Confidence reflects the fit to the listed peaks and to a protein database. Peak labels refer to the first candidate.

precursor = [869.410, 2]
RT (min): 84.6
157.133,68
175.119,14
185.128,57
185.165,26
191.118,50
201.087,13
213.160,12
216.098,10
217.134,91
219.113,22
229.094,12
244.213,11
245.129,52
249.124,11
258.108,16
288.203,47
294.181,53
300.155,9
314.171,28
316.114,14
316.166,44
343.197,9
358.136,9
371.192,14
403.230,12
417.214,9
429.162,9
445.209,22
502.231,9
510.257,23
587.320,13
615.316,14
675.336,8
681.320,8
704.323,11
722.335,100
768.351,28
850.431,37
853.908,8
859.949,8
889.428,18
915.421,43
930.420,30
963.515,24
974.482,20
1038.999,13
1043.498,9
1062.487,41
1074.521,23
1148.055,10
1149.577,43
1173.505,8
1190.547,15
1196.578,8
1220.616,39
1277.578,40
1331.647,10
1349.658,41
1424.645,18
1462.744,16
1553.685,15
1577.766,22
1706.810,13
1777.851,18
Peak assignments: 175.119 (y1 +R), 288.203 (y2 +L), 403.230 (y3 +D), 681.320 (y5 +YD), 768.351 (y6 +S), 915.421 (y7 +F), 1062.487 (y8 +F), 1190.547 (y9 +Q), 1277.578 (y10 +S), 1424.645 (y11 +F), 1553.685 (y12 +E), 185.128 (b2 +AI), 314.171 (b3 +E), 157.133 (a2)
Best hit: AIEFSQFFSYDDLR (very high)
Mods: none
Theoretical neutral mass: 1736.8046 Da
Backbone bonds with an ion: 11 of 13
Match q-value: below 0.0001
Source protein: AP-1 complex subunit gamma (EHI_196890, C4LVA7)
Location: 558-571
Taxon: Entamoeba histolytica
Neutral mass: 1736.805 Da
Order not fixed by the main ion series: A1-I2, Y10-D11

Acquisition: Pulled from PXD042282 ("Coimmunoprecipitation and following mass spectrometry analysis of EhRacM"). The sample comes from Entamoeba histolytica HM-1:IMSS. The study asks which proteins bind the Rho small GTPase EhRacM, a negative regulator of macropinocytosis in Entamoeba histolytica. HA-tagged EhRacM and an empty HA vector (mock) were expressed in trophozoites, crosslinked, and immunoprecipitated with anti-HA. Three independent co-IP pairs were analysed by shotgun proteomics. Sample details: strain: HM-1:IMSS; material: trophozoites; genotype: HA-EhRacM overexpression; treatment: DSP crosslinking; medium: BIS medium; extract: anti-HA co-immunoprecipitation eluate. Enzyme used for proteolysis: trypsin. The data come from Orbitrap Fusion Lumos.